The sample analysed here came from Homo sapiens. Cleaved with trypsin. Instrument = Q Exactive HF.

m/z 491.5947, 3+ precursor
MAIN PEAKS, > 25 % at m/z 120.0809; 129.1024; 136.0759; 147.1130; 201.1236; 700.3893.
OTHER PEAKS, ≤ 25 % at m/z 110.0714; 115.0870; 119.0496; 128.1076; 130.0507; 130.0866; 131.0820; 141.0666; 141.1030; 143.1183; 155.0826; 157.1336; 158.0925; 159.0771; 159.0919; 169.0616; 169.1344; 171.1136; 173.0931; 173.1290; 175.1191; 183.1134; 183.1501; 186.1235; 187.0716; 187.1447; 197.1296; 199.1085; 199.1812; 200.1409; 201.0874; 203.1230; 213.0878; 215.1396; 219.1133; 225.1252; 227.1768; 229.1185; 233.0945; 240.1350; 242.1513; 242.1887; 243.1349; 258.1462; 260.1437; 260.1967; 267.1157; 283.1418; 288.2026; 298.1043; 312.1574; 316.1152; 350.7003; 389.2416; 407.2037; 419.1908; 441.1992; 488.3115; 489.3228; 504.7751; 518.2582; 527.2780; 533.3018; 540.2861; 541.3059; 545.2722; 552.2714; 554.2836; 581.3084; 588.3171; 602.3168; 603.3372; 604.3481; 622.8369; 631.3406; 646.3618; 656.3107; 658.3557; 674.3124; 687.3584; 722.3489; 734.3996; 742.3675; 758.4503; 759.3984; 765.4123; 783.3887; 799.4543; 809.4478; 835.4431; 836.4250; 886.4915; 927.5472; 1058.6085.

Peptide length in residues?
The peptide is 13 residues long.

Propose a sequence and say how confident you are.
1. VEGEMKVPDVEIK	0.99

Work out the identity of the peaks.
{"129.1024": "y1-H2O", "130.0866": "y1-NH3", "147.1130": "y1", "201.1236": "a2", "229.1185": "b2", "242.1887": "y2-H2O", "258.1462": "a3", "260.1967": "y2", "298.1043": "internal EGE-H2O", "312.1574": "internal VPD", "316.1152": "internal EGE", "350.7003": "y6²⁺", "389.2416": "y3", "441.1992": "internal PDVE", "488.3115": "y4", "554.2836": "internal PDVEI", "603.3372": "y5", "622.8369": "y11²⁺", "656.3107": "b6-H2O", "674.3124": "b6", "687.3584": "y12²⁺", "700.3893": "y6", "799.4543": "y7", "927.5472": "y8", "1058.6085": "y9"}

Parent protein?
Neuroblast differentiation-associated protein AHNAK (AHNAK, Q09666), residues 1220 to 1232.

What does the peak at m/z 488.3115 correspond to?
The peak at m/z 488.3115 is y4: the last 4 residues (VEIK), charge 1+.